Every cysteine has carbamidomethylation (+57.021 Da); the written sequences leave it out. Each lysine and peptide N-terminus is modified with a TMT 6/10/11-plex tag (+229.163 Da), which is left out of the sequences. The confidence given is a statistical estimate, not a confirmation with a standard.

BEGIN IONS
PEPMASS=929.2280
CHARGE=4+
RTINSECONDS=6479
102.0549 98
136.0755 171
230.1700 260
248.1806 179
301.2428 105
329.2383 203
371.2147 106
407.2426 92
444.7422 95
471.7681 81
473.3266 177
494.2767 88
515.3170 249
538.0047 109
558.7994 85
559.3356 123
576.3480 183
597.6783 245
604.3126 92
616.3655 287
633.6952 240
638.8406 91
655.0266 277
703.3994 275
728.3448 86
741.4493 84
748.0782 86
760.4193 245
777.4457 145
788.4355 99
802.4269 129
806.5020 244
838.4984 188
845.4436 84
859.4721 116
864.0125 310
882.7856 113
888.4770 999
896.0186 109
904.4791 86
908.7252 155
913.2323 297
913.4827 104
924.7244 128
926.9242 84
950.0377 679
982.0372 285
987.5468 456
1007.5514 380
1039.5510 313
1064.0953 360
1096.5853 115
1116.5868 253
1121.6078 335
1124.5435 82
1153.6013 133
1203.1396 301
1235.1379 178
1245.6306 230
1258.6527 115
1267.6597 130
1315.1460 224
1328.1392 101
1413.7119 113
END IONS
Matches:
1. VWTSGQVEEYDLDGDDINSRVEM[Oxidation]KPK, very high, 99%
Elemental formula: C153[13C]12H260N37[15N]3O54S | Calculated monoisotopic mass: 3712.8863 Da | Precursor error: -0.9 ppm | Explained intensity: 70% | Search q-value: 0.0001 | Protein match: Aquaporin-1 (AQP1, A0ABI7XLC5) | Observed mass: 3712.883 Da
Explained peaks:
473.3266  y2
838.4984  y10++
559.3356  y10+++
896.0186  y11++
597.6783  y11+++
982.0372  y13++
655.0266  y13+++
1039.5510  y14++
1153.6013  y16++
1235.1379  y17++
1413.7119  y20++
329.2383  b1
515.3170  b2
616.3655  b3
703.3994  b4
760.4193  b5
888.4770  b6
987.5468  b7
1116.5868  b8
1245.6306  b9
806.5020  y10-CH4SO++
864.0125  y11-CH4SO++
950.0377  y13-CH4SO++
1007.5514  y14-CH4SO++
1121.6078  y16-CH4SO++
1203.1396  y17-CH4SO++
301.2428  a1
913.2323  precursor-CH4SO++++
924.7244  precursor-H2O++++
102.0549  imm E
136.0755  imm Y
230.1700  intact tag
913.4827  precursor-CH4SO++++ M+1

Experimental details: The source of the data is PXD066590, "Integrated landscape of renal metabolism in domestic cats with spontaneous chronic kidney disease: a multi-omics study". Origin (species): Felis catus. Sample conditions: material: kidney medulla. Digestion: trypsin. The mass spectrometer used for acquisition was Orbitrap Fusion Lumos.